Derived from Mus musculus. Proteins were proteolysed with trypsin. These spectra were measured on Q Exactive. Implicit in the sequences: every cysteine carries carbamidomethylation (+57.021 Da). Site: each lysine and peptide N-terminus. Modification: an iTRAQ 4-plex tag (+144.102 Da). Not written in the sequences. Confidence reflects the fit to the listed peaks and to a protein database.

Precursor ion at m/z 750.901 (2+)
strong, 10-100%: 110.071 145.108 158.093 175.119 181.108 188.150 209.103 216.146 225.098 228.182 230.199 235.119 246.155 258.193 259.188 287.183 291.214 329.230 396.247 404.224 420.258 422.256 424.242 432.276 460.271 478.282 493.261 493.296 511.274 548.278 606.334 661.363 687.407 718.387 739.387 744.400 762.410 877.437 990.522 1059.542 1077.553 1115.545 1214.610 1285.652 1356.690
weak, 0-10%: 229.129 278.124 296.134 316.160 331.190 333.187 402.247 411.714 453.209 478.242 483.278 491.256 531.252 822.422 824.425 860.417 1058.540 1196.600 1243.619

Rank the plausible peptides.
AAHSIDTLGSASAR
Estimated probability: 99%

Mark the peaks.
110.071 (H immonium), 145.108 (cleaved tag), 158.093 (y1-NH3), 175.119 (y1), 181.108 (internal-AH-CO), 188.150 (a1), 209.103 (internal-AH), 216.146 (b1), 225.098 (internal-HS), 229.129 (y2-NH3), 246.155 (y2), 259.188 (a2), 278.124 (internal-AHS-H2O), 287.183 (b2), 296.134 (internal-AHS), 316.160 (y3-NH3), 333.187 (y3), 396.247 (a3), 404.224 (y4), 411.714 (b7-H2O 2+), 424.242 (b3), 453.209 (internal-HSID), 483.278 (a4), 491.256 (y5), 493.261 (b4-H2O), 511.274 (b4), 531.252 (y6-NH3), 548.278 (y6), 661.363 (y7), 739.387 (b6), 744.400 (y8-H2O), 762.410 (y8), 822.422 (b7-H2O), 860.417 (y9-NH3), 877.437 (y9), 990.522 (y10), 1059.542 (y11-H2O), 1077.553 (y11), 1196.600 (y12-H2O), 1214.610 (y12), 1285.652 (y13)

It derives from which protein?
Acyl-CoA dehydrogenase family member 11 (Acad11, Q80XL6), residues 690 to 703.

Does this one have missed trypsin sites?
No missed sites.

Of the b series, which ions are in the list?
b1, b2, b3, b4 and b6.

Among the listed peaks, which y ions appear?
y1, y2, y3, y4, y5, y6, y7, y8, y9, y10, y11, y12 and y13.